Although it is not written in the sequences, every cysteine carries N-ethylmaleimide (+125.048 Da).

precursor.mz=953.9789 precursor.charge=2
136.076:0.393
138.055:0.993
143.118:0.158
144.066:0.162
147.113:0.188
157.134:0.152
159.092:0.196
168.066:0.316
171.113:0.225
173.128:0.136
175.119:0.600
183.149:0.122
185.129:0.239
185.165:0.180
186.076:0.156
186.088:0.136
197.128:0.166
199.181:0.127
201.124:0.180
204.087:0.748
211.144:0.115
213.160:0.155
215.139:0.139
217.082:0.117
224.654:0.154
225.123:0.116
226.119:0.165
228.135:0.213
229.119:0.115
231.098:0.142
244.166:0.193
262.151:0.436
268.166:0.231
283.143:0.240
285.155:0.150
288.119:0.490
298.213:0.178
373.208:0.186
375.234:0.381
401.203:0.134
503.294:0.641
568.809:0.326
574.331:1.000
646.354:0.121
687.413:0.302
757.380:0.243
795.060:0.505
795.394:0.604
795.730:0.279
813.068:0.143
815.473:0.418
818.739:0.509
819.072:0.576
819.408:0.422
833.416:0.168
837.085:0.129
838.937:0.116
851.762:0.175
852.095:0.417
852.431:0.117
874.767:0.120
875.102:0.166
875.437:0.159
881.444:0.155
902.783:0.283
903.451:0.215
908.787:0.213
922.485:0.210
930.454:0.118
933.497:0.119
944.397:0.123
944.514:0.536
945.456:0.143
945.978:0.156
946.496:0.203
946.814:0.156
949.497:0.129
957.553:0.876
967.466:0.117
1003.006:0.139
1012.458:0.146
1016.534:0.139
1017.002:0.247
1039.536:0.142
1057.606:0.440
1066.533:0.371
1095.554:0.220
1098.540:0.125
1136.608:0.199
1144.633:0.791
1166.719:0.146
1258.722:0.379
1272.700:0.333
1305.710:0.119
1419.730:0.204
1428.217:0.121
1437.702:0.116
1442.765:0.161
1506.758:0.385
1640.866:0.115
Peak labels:
175.119	y(1)
262.151	y(2)
375.234	y(3)
503.294	y(5)
574.331	y(6)
687.413	y(7)
815.473	y(8)
944.514	y(9)
1057.606	y(10)
1144.633	y(11)
1272.700	y(12)
1419.730	y(13)
1506.758	y(14)
838.937	y(16)(2+)
903.451	y(17)(2+)
231.098	b(2)
288.119	b(3)
401.203	b(4)
1442.765	y(14)-CH4SO
373.208	a(4)
Best hit: TEGLSM[Oxidation]QSLEQIAGALSR
Assignment confidence: near certain, 99%
Elemental formula: C78H135N23O30S
Calculated monoisotopic mass: 1905.9466 Da
Precursor error: -1.8 ppm
Share of listed intensity explained: 30%
Bonds covered: 16 of 17
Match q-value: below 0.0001
From protein: MMS19 nucleotide excision repair protein (Mms19, Q95U54)
Position in protein: 602-619
Organism: Drosophila melanogaster
Precursor neutral mass: 1905.943 Da
Order not fixed by the main ion series: G14-A15

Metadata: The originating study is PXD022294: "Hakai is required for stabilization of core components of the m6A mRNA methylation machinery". The sample was prepared from Drosophila melanogaster. Experimental condition: strain: S2R+; material: cells; genotype: control knockdown (lacZ dsRNA). Digested with trypsin. Instrument: Q Exactive Plus; fragmentation: HCD.